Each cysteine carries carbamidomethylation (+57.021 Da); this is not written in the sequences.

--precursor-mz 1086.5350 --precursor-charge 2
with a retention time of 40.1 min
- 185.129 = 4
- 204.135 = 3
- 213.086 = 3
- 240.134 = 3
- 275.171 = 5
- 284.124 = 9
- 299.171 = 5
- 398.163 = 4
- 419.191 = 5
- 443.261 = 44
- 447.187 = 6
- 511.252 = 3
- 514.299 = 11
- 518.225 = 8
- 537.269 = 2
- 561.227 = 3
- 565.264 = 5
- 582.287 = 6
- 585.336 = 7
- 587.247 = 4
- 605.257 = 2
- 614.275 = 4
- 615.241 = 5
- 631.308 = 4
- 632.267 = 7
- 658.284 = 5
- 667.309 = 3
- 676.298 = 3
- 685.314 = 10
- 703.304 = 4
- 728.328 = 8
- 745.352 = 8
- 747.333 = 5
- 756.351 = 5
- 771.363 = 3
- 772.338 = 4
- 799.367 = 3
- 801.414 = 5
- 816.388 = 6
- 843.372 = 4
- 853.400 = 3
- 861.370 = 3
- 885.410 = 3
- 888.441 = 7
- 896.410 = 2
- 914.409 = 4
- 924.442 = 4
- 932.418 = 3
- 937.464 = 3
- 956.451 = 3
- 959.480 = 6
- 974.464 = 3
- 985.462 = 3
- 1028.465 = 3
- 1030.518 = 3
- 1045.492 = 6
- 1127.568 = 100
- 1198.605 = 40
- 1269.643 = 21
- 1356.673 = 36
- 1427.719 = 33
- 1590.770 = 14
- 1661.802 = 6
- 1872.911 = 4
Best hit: IANPDAYASAAPAASSEAAPAAGK
Estimated confidence: 99%
PTMs: none | Theoretical neutral mass: 2171.0495 Da | Error: +2.7 ppm | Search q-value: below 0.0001 | From protein: 60S acidic ribosomal protein P0 (SMACR_00356, A0A8S8ZQ76) | Position in protein: 267-290 | Stretches of unproven order: I1-A2, P4-D5, S16-E17, P20-A21, G23-K24
Identified fragments:
185.129: b2
204.135: y2
213.086: internal PD
240.134: internal AAP
275.171: y3
284.124: internal PDA
299.171: b3
443.261: y5
447.187: internal PDAY
511.252: b5
514.299: y6
518.225: internal PDAYA
565.264: b6-NH3
582.287: b6
585.336: y7
605.257: internal PDAYAS
728.328: b7-NH3
745.352: b7
799.367: b8-NH3
801.414: y9
816.388: b8
885.410: b9-H2O
888.441: y10
956.451: b10-H2O
959.480: y11
974.464: b10
985.462: y22-H2O²⁺
1028.465: b11-NH3
1030.518: y12
1045.492: b11
1127.568: y13
1198.605: y14
1269.643: y15
1356.673: y16
1427.719: y17
1590.770: y18
1661.802: y19

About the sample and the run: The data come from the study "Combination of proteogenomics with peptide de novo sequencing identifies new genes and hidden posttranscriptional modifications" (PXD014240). Source organism: Sordaria macrospora. Conditions of this sample: strain: R19027 (wild type); genotype: wild type; genome: PRJNA391581; material: mycelium; time: 7 days; medium: BMM liquid medium; method: trypsin digestion, pH 8. The enzyme used for digestion was trypsin.